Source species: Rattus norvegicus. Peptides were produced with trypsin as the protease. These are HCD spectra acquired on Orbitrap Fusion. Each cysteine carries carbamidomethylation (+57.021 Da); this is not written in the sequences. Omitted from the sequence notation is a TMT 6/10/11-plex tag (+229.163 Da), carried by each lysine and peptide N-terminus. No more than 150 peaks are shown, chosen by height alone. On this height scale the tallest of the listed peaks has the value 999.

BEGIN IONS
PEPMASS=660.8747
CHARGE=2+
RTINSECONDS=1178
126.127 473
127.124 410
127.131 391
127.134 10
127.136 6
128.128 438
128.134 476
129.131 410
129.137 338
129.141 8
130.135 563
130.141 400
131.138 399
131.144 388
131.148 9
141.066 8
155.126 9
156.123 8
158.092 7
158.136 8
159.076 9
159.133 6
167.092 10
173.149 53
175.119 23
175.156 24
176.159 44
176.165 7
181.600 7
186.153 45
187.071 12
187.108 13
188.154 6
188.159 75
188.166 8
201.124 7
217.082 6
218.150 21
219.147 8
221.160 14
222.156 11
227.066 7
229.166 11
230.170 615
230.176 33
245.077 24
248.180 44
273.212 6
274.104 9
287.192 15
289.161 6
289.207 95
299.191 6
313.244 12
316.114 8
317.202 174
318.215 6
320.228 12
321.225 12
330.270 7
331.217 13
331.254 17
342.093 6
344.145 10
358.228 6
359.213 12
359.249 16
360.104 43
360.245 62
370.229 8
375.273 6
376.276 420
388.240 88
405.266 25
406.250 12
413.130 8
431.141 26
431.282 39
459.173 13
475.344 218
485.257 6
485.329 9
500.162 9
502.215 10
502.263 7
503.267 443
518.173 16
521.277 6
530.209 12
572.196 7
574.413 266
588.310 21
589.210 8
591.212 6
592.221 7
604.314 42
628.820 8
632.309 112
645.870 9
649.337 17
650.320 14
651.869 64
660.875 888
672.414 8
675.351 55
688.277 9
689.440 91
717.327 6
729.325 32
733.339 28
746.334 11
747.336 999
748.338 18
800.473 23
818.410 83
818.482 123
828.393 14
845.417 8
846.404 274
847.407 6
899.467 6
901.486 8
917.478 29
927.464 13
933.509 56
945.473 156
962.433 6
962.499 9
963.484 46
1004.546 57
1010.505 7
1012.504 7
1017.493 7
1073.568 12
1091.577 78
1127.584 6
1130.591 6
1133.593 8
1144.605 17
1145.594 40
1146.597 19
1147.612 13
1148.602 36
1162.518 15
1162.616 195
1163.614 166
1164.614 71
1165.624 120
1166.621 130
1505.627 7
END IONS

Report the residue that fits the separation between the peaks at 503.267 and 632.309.
Between the peaks lies a gap of 129.042, matching glutamate (E), for which the residue mass is 129.043.

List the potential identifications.
SADEDVVK
P(correct): 99%

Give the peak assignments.
126.127 tag reporter | 127.124 tag reporter | 127.131 tag reporter | 127.134 tag reporter | 127.136 tag reporter | 128.128 tag reporter | 128.134 tag reporter | 129.131 tag reporter | 129.137 tag reporter | 129.141 tag reporter | 130.135 tag reporter | 130.141 tag reporter | 131.138 tag reporter | 131.144 tag reporter | 131.148 tag reporter | 159.076 internal AD-CO | 187.071 internal AD | 217.082 internal DE-CO | 227.066 internal DE-H2O | 230.170 whole tag | 245.077 internal DE | 289.207 a1 | 316.114 internal ADE | 317.202 b1 | 342.093 internal DED-H2O | 344.145 internal EDV | 359.249 y1-NH3 | 360.104 internal DED | 360.245 a2 | 370.229 b2-H2O | 376.276 y1 | 388.240 b2 | 431.141 internal ADED | 459.173 internal DEDV | 475.344 y2 | 485.257 b3-H2O | 503.267 b3 | 574.413 y3 | 604.314 a4 | 632.309 b4 | 651.869 precursor-H2O^2+ | 660.875 precursor^2+ | 672.414 y4-NH3 | 689.440 y4 | 729.325 b5-H2O | 747.336 b5 | 748.338 b5 M+1 | 800.473 y5-H2O | 818.410 a6 | 818.482 y5 | 828.393 b6-H2O | 846.404 b6 | 847.407 b6 M+1 | 917.478 a7 | 927.464 b7-H2O | 933.509 y6 | 945.473 b7 | 1004.546 y7

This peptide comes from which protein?
Transmembrane protein 132B (Tmem132b, A0A0G2K3D9), residues 470 to 477.

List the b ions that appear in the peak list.
b1, b2, b3, b4, b5, b6 and b7.

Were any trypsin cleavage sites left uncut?
No missed sites.

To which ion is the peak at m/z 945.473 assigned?
The signal at m/z 945.473 is annotated b7: the first 7 residues (SADEDVV), charge 1+.